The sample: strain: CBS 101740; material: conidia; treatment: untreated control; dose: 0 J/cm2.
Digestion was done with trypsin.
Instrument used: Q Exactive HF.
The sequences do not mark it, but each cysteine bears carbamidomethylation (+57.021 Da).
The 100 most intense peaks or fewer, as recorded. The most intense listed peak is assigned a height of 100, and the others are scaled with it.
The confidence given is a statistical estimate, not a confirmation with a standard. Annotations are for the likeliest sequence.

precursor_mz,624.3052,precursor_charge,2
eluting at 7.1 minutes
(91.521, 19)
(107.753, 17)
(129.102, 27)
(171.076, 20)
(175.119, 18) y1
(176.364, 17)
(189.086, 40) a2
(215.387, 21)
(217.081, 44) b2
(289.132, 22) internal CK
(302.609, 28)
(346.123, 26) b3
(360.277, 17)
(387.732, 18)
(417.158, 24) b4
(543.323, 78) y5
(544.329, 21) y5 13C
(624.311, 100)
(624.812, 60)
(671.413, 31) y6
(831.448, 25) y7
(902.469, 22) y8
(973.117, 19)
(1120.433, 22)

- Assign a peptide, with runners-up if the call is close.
  SEEACKPLGTR
Reliability: confident
Not ruled out: none

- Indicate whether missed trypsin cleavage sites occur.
  Zero missed sites.

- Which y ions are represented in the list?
  y1, y5, y6, y7 and y8.